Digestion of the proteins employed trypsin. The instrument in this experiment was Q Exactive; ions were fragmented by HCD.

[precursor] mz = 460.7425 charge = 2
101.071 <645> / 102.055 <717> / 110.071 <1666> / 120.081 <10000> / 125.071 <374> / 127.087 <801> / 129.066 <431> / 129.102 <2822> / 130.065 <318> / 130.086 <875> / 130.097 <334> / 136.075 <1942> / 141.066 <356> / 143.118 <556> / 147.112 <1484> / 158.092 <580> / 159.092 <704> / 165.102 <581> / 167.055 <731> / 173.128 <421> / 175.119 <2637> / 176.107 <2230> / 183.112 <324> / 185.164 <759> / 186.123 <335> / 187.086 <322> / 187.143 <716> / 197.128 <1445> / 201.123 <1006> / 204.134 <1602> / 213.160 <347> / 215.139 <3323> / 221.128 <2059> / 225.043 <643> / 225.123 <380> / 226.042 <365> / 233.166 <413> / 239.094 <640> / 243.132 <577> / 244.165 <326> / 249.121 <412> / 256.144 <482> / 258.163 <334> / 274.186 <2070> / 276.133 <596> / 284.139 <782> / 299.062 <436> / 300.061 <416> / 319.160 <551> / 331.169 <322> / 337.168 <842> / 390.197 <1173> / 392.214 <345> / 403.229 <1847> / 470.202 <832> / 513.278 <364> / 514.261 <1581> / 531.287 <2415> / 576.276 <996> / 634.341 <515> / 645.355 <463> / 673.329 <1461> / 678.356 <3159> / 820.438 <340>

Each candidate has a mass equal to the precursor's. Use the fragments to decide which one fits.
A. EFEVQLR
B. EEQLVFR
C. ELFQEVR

ELFQEVR, option C. Looking at matched b and y ions, we get 1 for A, 1 for B and 7 for C.

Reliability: high, 90%
Ion assignments:
101.071 immonium Q
102.055 a1
120.081 immonium F
158.092 y1-NH3
175.119 y1
215.139 a2
225.123 b2-H2O
243.132 b2
274.186 y2
276.133 int FQ
331.169 y5-NH3^2
390.197 b3
403.229 y3
513.278 y4-H2O
514.261 y4-NH3
531.287 y4
678.356 y5